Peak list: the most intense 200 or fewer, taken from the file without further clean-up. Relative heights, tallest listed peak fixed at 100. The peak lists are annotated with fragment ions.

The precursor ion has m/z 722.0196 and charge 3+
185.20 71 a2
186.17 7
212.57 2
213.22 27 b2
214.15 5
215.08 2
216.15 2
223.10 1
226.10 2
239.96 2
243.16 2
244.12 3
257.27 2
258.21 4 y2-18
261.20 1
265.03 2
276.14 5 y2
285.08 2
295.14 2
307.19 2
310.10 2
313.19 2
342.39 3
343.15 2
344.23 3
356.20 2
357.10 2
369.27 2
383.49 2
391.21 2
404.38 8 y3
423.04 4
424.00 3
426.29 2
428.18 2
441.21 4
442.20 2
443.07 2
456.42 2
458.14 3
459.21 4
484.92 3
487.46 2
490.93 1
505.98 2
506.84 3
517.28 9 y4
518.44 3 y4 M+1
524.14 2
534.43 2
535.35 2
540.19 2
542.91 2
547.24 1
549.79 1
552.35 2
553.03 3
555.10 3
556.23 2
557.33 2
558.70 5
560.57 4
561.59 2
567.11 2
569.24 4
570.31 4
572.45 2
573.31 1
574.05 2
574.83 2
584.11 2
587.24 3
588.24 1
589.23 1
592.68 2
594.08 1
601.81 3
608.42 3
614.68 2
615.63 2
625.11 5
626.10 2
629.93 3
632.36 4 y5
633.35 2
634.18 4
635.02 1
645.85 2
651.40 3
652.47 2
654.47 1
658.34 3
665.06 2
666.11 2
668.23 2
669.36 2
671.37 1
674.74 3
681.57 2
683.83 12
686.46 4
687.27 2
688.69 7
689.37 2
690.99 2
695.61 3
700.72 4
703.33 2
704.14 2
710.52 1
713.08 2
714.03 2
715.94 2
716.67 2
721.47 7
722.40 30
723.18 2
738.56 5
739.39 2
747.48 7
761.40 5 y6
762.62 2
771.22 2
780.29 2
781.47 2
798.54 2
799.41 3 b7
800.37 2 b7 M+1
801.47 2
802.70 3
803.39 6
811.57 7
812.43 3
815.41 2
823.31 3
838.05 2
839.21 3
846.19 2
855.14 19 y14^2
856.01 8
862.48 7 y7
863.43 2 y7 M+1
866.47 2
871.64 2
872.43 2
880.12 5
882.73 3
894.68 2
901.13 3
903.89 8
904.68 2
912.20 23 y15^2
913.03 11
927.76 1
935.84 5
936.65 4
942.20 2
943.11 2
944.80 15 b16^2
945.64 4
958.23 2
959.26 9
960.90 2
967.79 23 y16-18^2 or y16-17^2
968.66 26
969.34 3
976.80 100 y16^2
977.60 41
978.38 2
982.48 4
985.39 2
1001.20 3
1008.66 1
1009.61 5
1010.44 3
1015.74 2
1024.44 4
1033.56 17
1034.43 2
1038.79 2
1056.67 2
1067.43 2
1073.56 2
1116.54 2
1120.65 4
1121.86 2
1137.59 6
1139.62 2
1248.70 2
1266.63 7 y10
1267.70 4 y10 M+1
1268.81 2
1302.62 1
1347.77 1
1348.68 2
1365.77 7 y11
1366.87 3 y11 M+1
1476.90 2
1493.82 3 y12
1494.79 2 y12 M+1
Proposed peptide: VIENSQQVEQM(+15.99)TEDLKEK (almost certain)
PTMs: oxidation on M11
Elemental formula: C89H150N24O36S
Calculated mass: 2163.0365 Da
Cleavages seen: 12 of 17
Taxon: Ruminiclostridium cellulolyticum
Measured neutral mass: 2163.037 Da

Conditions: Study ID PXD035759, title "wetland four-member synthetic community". Cell pellets lysed in SDS/DTT buffer at 60 °C, TCA/acetone precipitation, filter-aided sample preparation with Trypsin/LysC digestion; 2D-LC-MS/MS, label-free, on an Orbitrap instrument. Sample conditions: organism: Ruminiclostridium cellulolyticum + Desulfovibrio vulgaris + Methanospirillum hungatei + Methanosaeta concilii; strain: H10 + Hildenborough + JF-1 + GP6; material: cells (quad-culture cell pellet); medium: modified VM medium with 10 g/L cellulose. The proteins were cleaved with trypsin. Measured on LTQ Orbitrap Elite (HCD). MS2 resolution: low (0.5 m/z tolerance).